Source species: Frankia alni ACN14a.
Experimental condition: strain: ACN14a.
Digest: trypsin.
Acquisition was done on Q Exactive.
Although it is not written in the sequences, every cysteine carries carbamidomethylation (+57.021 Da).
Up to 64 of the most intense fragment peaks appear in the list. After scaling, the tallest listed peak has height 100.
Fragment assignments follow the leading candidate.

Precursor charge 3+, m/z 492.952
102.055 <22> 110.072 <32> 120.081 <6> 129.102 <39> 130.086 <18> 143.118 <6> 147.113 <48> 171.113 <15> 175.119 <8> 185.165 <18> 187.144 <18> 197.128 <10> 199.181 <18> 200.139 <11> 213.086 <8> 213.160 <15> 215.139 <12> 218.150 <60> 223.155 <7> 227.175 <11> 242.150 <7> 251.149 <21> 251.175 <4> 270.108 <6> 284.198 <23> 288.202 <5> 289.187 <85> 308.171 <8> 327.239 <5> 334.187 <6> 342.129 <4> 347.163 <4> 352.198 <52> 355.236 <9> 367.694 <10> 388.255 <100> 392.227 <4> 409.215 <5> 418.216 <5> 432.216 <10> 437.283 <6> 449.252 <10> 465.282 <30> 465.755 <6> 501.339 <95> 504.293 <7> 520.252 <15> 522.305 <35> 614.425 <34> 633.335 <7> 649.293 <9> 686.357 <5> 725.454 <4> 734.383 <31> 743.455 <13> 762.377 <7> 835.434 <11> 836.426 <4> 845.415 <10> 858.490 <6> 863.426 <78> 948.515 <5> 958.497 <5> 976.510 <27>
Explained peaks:
mz,ion
147.113,y1
218.150,y2
289.187,y3
388.255,y4
501.339,y5
251.175,y5^2
614.425,y6
858.490,y8
215.139,b2
352.198,b3
465.282,b4
522.305,b5
734.383,b7
367.694,b7^2
863.426,b8
432.216,b8^2
976.510,b9
129.102,y1-18
130.086,y1-17
200.139,y2-18
725.454,y7-18
197.128,b2-18
334.187,b3-18
504.293,b5-18
845.415,b8-18
958.497,b9-18
187.144,a2
835.434,a8
948.515,a9
143.118,int LG-28
171.113,int LG
185.165,int LV-28
199.181,int LL-28
213.086,int PD
213.160,int LV
223.155,int LH-28
227.175,int LL
242.150,int VAA
251.149,int LH
270.108,int GPD
284.198,int LVA
308.171,int HLG
342.129,int PDE
355.236,int LVAA
102.055,immonium E
110.072,immonium H
Hits:
1. TLHLGPDELLVAAK, 99%
Modifications: none
Backbone bonds with an ion: 12 of 13
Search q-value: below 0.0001
Source protein: Integral membrane transport protein cation efflux family (FRAAL4543, Q0RH48)
Protein positions: 248-261
Taxon: Frankia alni
Observed mass: 1475.834 Da